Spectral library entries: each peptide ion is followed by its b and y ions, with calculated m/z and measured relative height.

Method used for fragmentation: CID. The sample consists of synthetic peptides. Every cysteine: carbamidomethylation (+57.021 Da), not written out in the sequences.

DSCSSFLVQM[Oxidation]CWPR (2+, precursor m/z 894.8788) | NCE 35
272.17 33 y2
363.10 2 b3
450.13 3 b4
458.25 25 y3
537.16 5 b5
553.27 1 y8++
618.28 41 y4
670.32 4 y10++
684.23 14 b6
765.32 71 y5
793.85 24 y12++
797.31 47 b7
837.37 8 y13++
896.38 2 b8
992.44 100 y7
1024.44 20 b9
1105.53 66 y8
1171.48 22 b10
1252.60 40 y9
1331.51 21 b11
1339.63 15 y10
1426.66 21 y11
1517.59 80 b12
1586.69 1 y12
1614.64 9 b13

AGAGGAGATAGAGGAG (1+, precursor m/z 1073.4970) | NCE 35
314.15 1 b5
332.16 1 y5
385.18 3 b6
389.18 3 y6
442.20 3 b7
460.22 4 y7
513.24 4 b8
561.26 19 y8
614.29 18 b9
632.30 6 y9
685.33 29 b10
689.32 14 y10
742.35 14 b11
760.36 7 y11
813.38 44 b12
817.38 12 y12
870.41 20 b13
874.40 30 y13
927.43 27 b14
945.44 14 y14
998.47 100 b15
1002.46 3 y15

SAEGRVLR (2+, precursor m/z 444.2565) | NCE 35
159.08 8 b2
175.12 28 y1
251.12 1 b5++
272.19 3 y4++
288.12 8 b3
288.20 8 y2
300.66 100 b6++
300.70 100 y5++
345.14 2 b4
365.22 6 y6++
387.27 21 y3
400.74 12 y7++
501.24 10 b5
543.37 5 y4
600.31 10 b6
600.39 10 y5
713.39 40 b7
729.44 3 y6
800.47 1 y7

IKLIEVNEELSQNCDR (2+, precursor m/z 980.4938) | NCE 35
290.15 2 y2
355.27 10 b3
450.18 7 y3
468.35 10 b4
470.28 1 b8++
511.22 1 y8++
564.22 28 y4
575.74 1 y9++
591.34 1 b10++
597.40 13 b5
682.30 1 y11++
692.28 21 y5
696.47 28 b6
755.91 1 b13++
779.31 100 y6
803.36 1 y13++
810.51 11 b7
859.90 5 y14++
892.39 42 y7
893.44 20 b15++
923.95 14 y15++
939.55 21 b8
1021.44 41 y8
1068.59 21 b9
1150.48 32 y9
1181.68 41 b10
1264.52 88 y10
1268.71 11 b11
1363.59 48 y11
1396.77 16 b12
1492.63 56 y12
1510.81 7 b13
1605.72 27 y13
1670.84 2 b14
1718.80 24 y14
1785.87 10 b15
1846.90 1 y15

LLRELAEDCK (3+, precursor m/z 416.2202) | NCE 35
147.11 5 y1
154.08 1 y2++
192.14 1 b3++
211.59 1 y3++
227.18 39 b2
256.66 3 b4++
276.11 4 y4++
307.14 36 y2
311.63 16 y5++
313.21 22 b5++
348.72 29 b6++
368.17 2 y6++
383.28 9 b3
422.17 17 y3
470.76 36 b8++
510.74 100 y8++
512.32 19 b4
550.77 2 b9++
551.21 79 y4
567.28 70 y9++
622.25 39 y5
625.40 22 b5
696.44 14 b6
735.33 2 y6
825.48 1 b7

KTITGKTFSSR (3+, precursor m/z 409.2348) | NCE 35
172.12 1 b3++
175.10 1 y3++
175.12 1 y1
230.15 1 b2
251.16 1 b5++
262.15 2 y2
299.15 17 y5++
315.20 1 b6++
343.23 2 b3
349.18 26 y3
363.20 2 y6++
365.73 4 b7++
391.71 10 y7++
439.26 2 b8++
442.24 22 y8++
444.28 2 b4
482.78 1 b9++
496.25 24 y4
498.78 34 y9++
501.30 5 b5
526.29 1 b10++
549.30 100 y10++
597.30 18 y5
629.40 23 b6
725.39 1 y6
730.45 1 b7
782.42 2 y7
883.46 2 y8

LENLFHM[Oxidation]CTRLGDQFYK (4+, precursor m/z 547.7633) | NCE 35
229.13 1 y3++
243.13 27 b2
293.16 1 y4++
310.18 3 y2
350.67 1 y5++
357.18 5 b3
376.53 1 y9+++
377.70 3 b6++
379.18 1 y6++
440.21 2 b10+++
451.22 2 b7++
457.24 1 y3
470.26 4 b4
496.91 1 b12+++
524.57 13 y12+++
535.25 11 b13+++
564.30 2 y9++
577.94 2 b14+++
581.75 1 b9++
585.30 7 y4
611.29 36 y14+++
617.33 2 b5
626.96 2 b15+++
644.31 19 y10++
681.31 10 b16+++
692.32 100 y16+++
700.33 7 y5
716.35 3 b11++
717.83 16 y11++
744.86 1 b12++
754.39 3 b6
757.35 1 y6
786.36 14 y12++
802.37 1 b13++
859.89 14 y13++
866.40 3 b14++
870.44 1 y7
901.42 1 b7
916.43 1 y14++
939.93 5 b15++
1021.47 1 b16++
1026.54 1 y8
1037.98 1 y16++
1127.58 1 y9
1287.61 1 y10

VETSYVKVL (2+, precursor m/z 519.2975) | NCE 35
229.12 47 b2
231.17 11 y2
311.20 1 y5++
330.17 11 b3
359.27 22 y3
404.22 1 b7++
405.24 11 y7++
417.20 6 b4
453.75 16 b8++
458.33 27 y4
469.76 4 y8++
580.26 12 b5
621.40 17 y5
679.33 15 b6
708.43 21 y6
807.42 10 b7
809.48 100 y7
906.49 14 b8
938.52 2 y8

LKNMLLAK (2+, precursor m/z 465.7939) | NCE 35
147.11 2 y1
218.15 3 y2
222.66 1 y4++
242.19 13 b2
244.14 1 b4++
288.18 1 y5++
331.23 4 y3
345.20 1 y6++
356.23 3 b3
357.22 1 b6++
392.74 1 b7++
409.25 26 y7++
444.32 5 y4
487.27 1 b4
575.36 9 y5
600.35 3 b5
689.40 100 y6
713.44 6 b6
784.47 8 b7
817.50 4 y7